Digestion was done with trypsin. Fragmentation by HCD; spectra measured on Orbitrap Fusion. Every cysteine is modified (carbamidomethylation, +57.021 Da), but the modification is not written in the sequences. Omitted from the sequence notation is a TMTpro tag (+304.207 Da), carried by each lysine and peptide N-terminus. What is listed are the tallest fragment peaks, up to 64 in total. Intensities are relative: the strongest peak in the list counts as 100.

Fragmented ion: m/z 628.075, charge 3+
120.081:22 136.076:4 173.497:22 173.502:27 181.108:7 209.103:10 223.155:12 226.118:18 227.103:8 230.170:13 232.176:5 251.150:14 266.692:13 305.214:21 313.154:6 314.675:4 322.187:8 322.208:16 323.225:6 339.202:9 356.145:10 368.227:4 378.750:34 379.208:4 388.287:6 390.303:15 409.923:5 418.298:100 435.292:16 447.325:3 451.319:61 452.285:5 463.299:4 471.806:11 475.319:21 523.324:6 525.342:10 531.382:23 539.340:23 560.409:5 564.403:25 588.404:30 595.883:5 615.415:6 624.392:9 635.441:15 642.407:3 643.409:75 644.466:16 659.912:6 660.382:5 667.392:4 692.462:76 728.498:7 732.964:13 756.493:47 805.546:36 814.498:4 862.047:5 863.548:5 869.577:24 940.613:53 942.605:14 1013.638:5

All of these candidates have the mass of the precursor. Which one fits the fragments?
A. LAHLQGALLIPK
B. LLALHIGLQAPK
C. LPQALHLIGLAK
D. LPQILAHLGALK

D fits best. The matched b and y ions number 3 for A, 4 for B, 10 for C and 18 for D.

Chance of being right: 99%
Peak labels: 451.319 -> y1 | 564.403 -> y2 | 635.441 -> y3 | 692.462 -> y4 | 805.546 -> y5 | 942.605 -> y6 | 471.806 -> y6^2+ | 1013.638 -> y7 | 732.964 -> y11^2+ | 418.298 -> b1 | 643.409 -> b3 | 756.493 -> b4 | 869.577 -> b5 | 940.613 -> b6 | 539.340 -> b7^2+ | 595.883 -> b8^2+ | 624.392 -> b9^2+ | 659.912 -> b10^2+ | 390.303 -> a1 | 615.415 -> a3 | 728.498 -> a4 | 181.108 -> int AH-CO | 209.103 -> int AH | 223.155 -> int HL-CO | 226.118 -> int PQ | 251.150 -> int HL | 322.187 -> int LAH | 339.202 -> int PQI | 379.208 -> int AHLG | 452.285 -> int PQIL | 523.324 -> int PQILA | 660.382 -> int PQILAH | 305.214 -> cleaved tag